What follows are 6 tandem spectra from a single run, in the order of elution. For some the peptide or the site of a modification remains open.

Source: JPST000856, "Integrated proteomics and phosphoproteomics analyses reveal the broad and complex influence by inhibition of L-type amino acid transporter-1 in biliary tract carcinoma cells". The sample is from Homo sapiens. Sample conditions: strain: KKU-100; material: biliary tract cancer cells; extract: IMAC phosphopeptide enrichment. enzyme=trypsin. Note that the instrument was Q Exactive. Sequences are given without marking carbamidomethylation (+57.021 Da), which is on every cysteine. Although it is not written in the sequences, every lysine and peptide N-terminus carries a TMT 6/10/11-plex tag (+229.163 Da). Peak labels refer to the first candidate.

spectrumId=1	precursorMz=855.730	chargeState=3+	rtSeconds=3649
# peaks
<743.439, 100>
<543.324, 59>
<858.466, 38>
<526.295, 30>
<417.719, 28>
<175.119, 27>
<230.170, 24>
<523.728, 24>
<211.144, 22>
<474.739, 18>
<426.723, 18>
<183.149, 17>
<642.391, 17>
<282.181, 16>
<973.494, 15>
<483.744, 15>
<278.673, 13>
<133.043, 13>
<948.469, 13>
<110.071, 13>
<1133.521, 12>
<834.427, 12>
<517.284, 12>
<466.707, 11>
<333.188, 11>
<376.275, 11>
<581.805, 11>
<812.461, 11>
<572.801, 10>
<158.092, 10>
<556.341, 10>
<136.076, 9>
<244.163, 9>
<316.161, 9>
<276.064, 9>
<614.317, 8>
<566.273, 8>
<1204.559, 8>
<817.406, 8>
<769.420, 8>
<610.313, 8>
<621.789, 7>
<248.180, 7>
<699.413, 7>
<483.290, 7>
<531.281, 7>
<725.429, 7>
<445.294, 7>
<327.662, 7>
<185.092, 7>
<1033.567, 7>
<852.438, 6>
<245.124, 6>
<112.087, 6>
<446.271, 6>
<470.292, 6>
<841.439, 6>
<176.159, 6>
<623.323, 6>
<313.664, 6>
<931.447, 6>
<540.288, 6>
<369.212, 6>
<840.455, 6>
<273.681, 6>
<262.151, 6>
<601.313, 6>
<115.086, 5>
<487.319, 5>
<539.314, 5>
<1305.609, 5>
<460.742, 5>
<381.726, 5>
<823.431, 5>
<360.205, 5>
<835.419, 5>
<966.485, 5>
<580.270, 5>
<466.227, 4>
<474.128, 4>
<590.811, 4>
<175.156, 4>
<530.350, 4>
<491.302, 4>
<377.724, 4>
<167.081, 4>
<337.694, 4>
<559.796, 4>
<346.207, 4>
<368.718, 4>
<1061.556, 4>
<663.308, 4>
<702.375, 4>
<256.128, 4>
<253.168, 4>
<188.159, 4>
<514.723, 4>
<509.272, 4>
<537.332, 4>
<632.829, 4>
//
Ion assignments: 112.087 -> Imm-R-NH3, 133.043 -> Imm-C(cam), 136.076 -> Imm-Y, 158.092 -> y(1)-NH3+, 175.119 -> y(1)+, 183.149 -> internal PL-CO, 211.144 -> internal PL, 230.170 -> cleaved tag, 244.163 -> b(2)++, 245.124 -> y(2)-NH3+, 262.151 -> y(2)+, 276.064 -> internal CD, 278.673 -> b(3)-H2O++, 282.181 -> internal PLA, 316.161 -> y(3)-NH3+, 333.188 -> y(3)+, 360.205 -> b(4)-H2O++, 369.212 -> b(4)++, 417.719 -> b(5)-H2O++, 426.723 -> b(5)++, 446.271 -> y(4)+, 470.292 -> b(2)-NH3+, 474.739 -> b(6)-H2O++, 483.744 -> b(6)++, 487.319 -> b(2)+, 526.295 -> y(5)-NH3+, 531.281 -> b(7)-H2O++, 540.288 -> b(7)++, 543.324 -> y(5)+, 556.341 -> b(3)-H2O+, 581.805 -> b(8)-H2O++, 590.811 -> b(8)++, 642.391 -> y(6)+, 725.429 -> y(7)-H2O+, 743.439 -> y(7)+, 834.427 -> b(5)-H2O+, 835.419 -> b(5)-NH3+, 840.455 -> y(8)-H2O+, 841.439 -> y(8)-NH3+, 852.438 -> b(5)+, 858.466 -> y(8)+, 948.469 -> b(6)-H2O+, 966.485 -> b(6)+, 973.494 -> y(9)+, 1061.556 -> b(7)-H2O+, 1133.521 -> y(10)+, 1204.559 -> y(11)+
Putative peptide: TRSYDNLTT[+79.9663]ACDN[+0.9840]TVPLASR
Conf.: 90%
Modified residues: phosphorylation on T9 and deamidation on N13
Taxon: Homo sapiens

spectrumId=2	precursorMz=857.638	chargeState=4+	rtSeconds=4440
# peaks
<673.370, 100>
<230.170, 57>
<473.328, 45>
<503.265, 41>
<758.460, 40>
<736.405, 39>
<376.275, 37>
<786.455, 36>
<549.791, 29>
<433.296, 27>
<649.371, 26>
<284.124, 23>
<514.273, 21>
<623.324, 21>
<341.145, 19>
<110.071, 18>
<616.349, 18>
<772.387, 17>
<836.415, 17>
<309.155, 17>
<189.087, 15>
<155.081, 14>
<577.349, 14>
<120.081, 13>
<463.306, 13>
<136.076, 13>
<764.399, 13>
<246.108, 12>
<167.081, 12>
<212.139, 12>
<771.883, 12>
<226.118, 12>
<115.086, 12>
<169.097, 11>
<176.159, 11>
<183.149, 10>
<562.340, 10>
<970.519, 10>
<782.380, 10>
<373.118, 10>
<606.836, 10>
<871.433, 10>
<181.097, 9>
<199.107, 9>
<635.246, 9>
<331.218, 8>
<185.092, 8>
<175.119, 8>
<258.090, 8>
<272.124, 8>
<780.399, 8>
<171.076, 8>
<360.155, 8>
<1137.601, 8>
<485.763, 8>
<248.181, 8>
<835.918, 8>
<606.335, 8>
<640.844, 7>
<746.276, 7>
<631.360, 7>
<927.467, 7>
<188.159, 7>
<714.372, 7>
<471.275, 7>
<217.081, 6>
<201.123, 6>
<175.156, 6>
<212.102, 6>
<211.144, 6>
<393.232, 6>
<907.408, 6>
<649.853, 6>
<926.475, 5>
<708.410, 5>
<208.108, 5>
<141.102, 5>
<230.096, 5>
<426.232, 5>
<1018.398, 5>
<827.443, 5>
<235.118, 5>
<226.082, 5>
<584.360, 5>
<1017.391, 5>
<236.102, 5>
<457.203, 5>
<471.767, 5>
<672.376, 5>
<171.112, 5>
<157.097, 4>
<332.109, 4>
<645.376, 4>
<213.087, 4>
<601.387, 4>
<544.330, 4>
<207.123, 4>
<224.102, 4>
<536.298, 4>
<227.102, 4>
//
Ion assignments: 110.071 -> Imm-H, 136.076 -> Imm-Y, 189.087 -> y(2)-H3PO4+, 230.170 -> cleaved tag, 393.232 -> b(1)+, 485.763 -> b(6)++, 514.273 -> b(7)++, 549.791 -> b(8)++, 606.335 -> b(9)++, 606.836 -> b(9)++ iso1, 623.324 -> b(3)+, 640.844 -> b(10)-H2O++, 649.853 -> b(10)++, 708.410 -> a(4)+, 714.372 -> b(11)++, 736.405 -> b(4)+, 771.883 -> b(12)++, 772.387 -> b(12)++ iso1, 835.918 -> b(13)++, 836.415 -> b(13)++ iso1, 871.433 -> b(14)++, 970.519 -> b(6)+
Putative peptide: YTELPHGAISEDQAVGPADIPCDSTGQTS[+79.9663]T via the M+1 peak
Conf.: 25%
Lower-ranked matches: YTELPHGAISEDQAVGPADIPCDSTGQTST[+79.9663] via the M+1 peak, probability 20%; YTELPHGAISEDQAVGPADIPCDS[+79.9663]TGQTST via the M+1 peak, probability 20%; YTELPHGAISEDQAVGPADIPCDST[+79.9663]GQTST via the M+1 peak, probability 15%

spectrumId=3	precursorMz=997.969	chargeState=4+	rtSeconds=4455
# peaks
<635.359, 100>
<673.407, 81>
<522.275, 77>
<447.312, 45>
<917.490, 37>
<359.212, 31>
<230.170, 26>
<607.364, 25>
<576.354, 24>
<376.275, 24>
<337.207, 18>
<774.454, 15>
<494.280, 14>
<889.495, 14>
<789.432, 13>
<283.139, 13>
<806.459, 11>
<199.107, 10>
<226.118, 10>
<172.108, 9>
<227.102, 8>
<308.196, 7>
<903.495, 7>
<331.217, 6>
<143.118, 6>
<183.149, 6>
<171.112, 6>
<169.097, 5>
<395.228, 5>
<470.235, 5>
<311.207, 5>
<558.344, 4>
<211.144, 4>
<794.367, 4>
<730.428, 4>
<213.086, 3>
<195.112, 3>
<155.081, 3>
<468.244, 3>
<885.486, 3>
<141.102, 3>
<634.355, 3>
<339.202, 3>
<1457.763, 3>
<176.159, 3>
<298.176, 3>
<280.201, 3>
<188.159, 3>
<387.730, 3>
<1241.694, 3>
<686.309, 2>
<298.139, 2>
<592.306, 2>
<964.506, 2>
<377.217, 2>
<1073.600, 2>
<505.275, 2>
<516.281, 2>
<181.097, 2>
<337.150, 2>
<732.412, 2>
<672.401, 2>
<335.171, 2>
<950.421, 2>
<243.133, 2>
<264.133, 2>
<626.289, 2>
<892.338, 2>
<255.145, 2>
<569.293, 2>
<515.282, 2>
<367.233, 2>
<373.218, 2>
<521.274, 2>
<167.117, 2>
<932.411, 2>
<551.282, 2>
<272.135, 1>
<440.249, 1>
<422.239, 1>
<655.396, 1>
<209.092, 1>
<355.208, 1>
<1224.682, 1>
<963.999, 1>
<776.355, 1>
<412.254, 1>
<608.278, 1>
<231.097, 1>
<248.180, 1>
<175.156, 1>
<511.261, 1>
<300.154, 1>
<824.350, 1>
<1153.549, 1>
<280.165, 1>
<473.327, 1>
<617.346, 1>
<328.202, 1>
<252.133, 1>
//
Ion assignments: 141.102 -> internal PA-CO, 143.118 -> internal GL-CO, 155.081 -> internal PG, 167.117 -> internal PP-CO, 169.097 -> internal PA, 171.112 -> internal GL, 181.097 -> internal PT-H2O, 183.149 -> internal IP-CO, 195.112 -> internal PP, 199.107 -> internal PT, 209.092 -> internal EP-H2O, 211.144 -> internal IP, 213.086 -> internal ET-H2O, 226.118 -> internal QP, 227.102 -> internal EP, 230.170 -> cleaved tag, 231.097 -> internal ET, 243.133 -> internal LE, 280.165 -> y(3)-NH3++, 283.139 -> internal PGQ, 298.139 -> internal EPA, 300.154 -> internal GLE, 308.196 -> internal PPL, 328.202 -> y(4)-H2O++, 331.217 -> a(1)+, 337.207 -> y(4)++, 339.202 -> internal PAGL, 355.208 -> internal PTR, 359.212 -> b(1)+, 376.275 -> y(1)+, 387.730 -> y(5)++, 447.312 -> y(2)+, 468.244 -> internal PAGLE, 494.280 -> a(2)+, 522.275 -> b(2)+, 558.344 -> y(3)-H2O+, 569.293 -> internal PAGLET, 576.354 -> y(3)+, 607.364 -> a(3)+, 617.346 -> b(3)-H2O+, 635.359 -> b(3)+, 655.396 -> y(4)-H2O+, 673.407 -> y(4)+, 732.412 -> b(4)+, 774.454 -> y(5)+, 789.432 -> b(5)+, 885.486 -> y(6)-H2O+, 889.495 -> a(6)+, 903.495 -> y(6)+, 917.490 -> b(6)+, 1073.600 -> y(8)+, 1224.682 -> b(9)+, 1241.694 -> y(10)+, 1457.763 -> y(12)+
Putative peptide: EYIPGQPPLS[+79.9663]QSSDSS[+79.9663]PTRNSEPAGLETPEAK via the M+1 peak
Conf.: 15%
Lower-ranked matches: EYIPGQPPLSQSSDS[+79.9663]S[+79.9663]PTRNSEPAGLETPEAK via the M+1 peak, probability 10%; EYIPGQPPLSQSS[+79.9663]DSS[+79.9663]PTRNSEPAGLETPEAK via the M+1 peak, probability 10%; EYIPGQPPLSQS[+79.9663]SDSS[+79.9663]PTRNSEPAGLETPEAK via the M+1 peak, probability 10%

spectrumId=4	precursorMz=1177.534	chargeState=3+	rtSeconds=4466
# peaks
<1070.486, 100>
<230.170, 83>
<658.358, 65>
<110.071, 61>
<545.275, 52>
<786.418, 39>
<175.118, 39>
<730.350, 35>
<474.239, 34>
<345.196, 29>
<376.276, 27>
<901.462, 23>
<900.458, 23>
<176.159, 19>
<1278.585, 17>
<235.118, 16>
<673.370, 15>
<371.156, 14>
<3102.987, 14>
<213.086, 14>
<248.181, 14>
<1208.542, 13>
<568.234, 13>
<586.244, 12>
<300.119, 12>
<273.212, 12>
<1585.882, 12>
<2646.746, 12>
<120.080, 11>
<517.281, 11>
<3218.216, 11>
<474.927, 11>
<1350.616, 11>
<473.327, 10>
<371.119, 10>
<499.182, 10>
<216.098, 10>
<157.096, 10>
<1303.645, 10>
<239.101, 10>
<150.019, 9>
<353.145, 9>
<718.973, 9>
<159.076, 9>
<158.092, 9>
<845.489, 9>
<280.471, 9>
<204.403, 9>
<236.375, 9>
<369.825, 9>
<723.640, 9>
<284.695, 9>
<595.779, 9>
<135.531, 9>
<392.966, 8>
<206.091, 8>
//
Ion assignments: 110.071 -> Imm-H, 120.080 -> Imm-F, 158.092 -> y(1)-NH3+, 159.076 -> internal SA, 175.118 -> y(1)+, 213.086 -> internal PD, 216.098 -> internal SQ, 230.170 -> cleaved tag, 235.118 -> internal HP, 300.119 -> internal PDS, 345.196 -> b(1)+, 371.156 -> internal PDSA, 474.239 -> b(2)+, 517.281 -> a(3)+, 545.275 -> b(3)+, 586.244 -> internal PDSASQ, 658.358 -> b(4)+, 730.350 -> y(6)+, 786.418 -> b(5)+, 900.458 -> b(6)+, 901.462 -> b(6)+ iso1, 1070.486 -> y(9)+, 1278.585 -> y(11)+
Putative peptide: DEALQNIS[+79.9663]ADDLPDSASQAAHPQDSAFSYR via the M+2 peak
Conf.: 75%
Lower-ranked matches: DEALQNISADDLPDS[+79.9663]ASQAAHPQDSAFSYR via the M+2 peak, probability 5%; DEALQNISADDLPDSAS[+79.9663]QAAHPQDSAFSYR via the M+2 peak, probability 5%
Taxon: Homo sapiens

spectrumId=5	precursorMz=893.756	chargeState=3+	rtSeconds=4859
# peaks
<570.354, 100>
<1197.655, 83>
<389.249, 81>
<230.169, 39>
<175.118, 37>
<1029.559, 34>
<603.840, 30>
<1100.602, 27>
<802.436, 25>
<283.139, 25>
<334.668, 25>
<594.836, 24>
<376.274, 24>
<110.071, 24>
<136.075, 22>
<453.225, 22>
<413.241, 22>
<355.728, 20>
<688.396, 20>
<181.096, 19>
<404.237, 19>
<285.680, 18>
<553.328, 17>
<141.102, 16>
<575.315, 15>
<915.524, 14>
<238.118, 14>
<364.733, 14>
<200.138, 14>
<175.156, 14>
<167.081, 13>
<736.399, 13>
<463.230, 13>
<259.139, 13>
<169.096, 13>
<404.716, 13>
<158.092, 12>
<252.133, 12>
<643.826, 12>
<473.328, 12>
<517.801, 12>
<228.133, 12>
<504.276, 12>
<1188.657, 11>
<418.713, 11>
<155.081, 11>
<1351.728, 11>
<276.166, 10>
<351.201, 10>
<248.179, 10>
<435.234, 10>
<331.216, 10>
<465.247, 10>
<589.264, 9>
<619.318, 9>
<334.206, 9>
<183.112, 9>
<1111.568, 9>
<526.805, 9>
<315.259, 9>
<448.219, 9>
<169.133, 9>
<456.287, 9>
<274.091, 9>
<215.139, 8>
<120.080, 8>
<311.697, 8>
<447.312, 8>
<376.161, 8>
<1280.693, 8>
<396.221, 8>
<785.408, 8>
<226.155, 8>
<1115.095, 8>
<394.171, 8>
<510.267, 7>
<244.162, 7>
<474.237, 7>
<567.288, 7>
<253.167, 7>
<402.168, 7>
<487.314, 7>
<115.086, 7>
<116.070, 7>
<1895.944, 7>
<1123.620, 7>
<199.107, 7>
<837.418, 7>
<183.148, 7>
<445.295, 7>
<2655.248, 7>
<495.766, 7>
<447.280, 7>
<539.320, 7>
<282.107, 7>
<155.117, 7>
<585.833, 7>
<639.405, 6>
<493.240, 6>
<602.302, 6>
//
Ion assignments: 141.102 -> internal PA-CO, 158.092 -> y(1)-NH3+, 169.096 -> internal PA, 175.118 -> y(1)+, 200.138 -> internal IN-CO, 215.139 -> internal LT, 228.133 -> internal IN, 230.169 -> cleaved tag, 244.162 -> b(2)++, 259.139 -> y(2)-NH3+, 276.166 -> y(2)+, 283.139 -> internal PAN, 285.680 -> b(3)-H3PO4++, 331.216 -> b(1)+, 334.206 -> b(4)-H3PO4++, 334.668 -> b(3)++, 389.249 -> y(3)+, 396.221 -> internal PANI, 413.241 -> internal LADL, 418.713 -> b(5)++, 453.225 -> b(6)-H3PO4++, 487.314 -> b(2)+, 504.276 -> y(4)+, 510.267 -> internal PANIN, 570.354 -> b(3)-H3PO4+, 575.315 -> y(5)+, 602.302 -> b(9)-H3PO4++, 688.396 -> y(6)+, 785.408 -> y(7)-NH3+, 802.436 -> y(7)+, 915.524 -> y(8)+, 1029.559 -> y(9)+, 1100.602 -> y(10)+, 1197.655 -> y(11)+, 1280.693 -> y(12)-H3PO4+, 1351.728 -> y(13)-H3PO4+
Putative peptide: TRT[+79.9663]PAS[+79.9663]INAT[+79.9663]PANINLADLTR
Conf.: 99%
Modified residues: phosphorylation on T3, phosphorylation on S6 and phosphorylation on T10
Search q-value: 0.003
Taxon: Homo sapiens

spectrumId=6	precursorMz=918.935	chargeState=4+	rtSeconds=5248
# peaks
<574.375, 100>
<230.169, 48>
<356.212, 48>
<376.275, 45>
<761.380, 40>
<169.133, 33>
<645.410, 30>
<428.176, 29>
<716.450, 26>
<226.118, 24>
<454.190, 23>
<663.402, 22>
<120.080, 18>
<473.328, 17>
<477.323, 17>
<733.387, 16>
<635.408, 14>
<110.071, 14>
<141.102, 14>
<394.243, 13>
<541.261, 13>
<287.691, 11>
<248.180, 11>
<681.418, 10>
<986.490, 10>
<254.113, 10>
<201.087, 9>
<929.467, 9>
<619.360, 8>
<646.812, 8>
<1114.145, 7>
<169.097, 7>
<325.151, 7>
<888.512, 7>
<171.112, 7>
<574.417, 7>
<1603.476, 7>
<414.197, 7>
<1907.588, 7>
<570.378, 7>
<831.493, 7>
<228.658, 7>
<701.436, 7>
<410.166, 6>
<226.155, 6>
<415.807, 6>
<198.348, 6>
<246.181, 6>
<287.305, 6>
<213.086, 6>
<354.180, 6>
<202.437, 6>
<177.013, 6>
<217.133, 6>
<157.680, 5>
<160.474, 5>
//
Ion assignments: 141.102 -> internal PA-CO, 169.097 -> internal PA, 171.112 -> internal VA, 201.087 -> internal EA, 226.118 -> internal PAG, 230.169 -> cleaved tag, 287.691 -> y(3)++, 356.212 -> b(2)-H3PO4+, 376.275 -> y(1)+, 454.190 -> b(2)+, 477.323 -> y(2)+, 574.375 -> y(3)+, 645.410 -> y(4)+, 663.402 -> b(5)-H3PO4+, 716.450 -> y(5)+, 733.387 -> a(5)+, 761.380 -> b(5)+, 831.493 -> b(7)-H3PO4+, 888.512 -> b(8)-H3PO4+, 929.467 -> b(7)+, 986.490 -> b(8)+
Putative peptide: GS[+79.9663]PPLPAGPVPS[+79.9663]QDITLS[+79.9663]SEEEAEVAAPTK
Conf.: 20%
Lower-ranked matches: GS[+79.9663]PPLPAGPVPS[+79.9663]QDITLSS[+79.9663]EEEAEVAAPTK, probability 15%; GS[+79.9663]PPLPAGPVPS[+79.9663]QDIT[+79.9663]LSSEEEAEVAAPTK, probability 15%; GS[+79.9663]PPLPAGPVPSQDITLS[+79.9663]S[+79.9663]EEEAEVAAPTK, probability 15%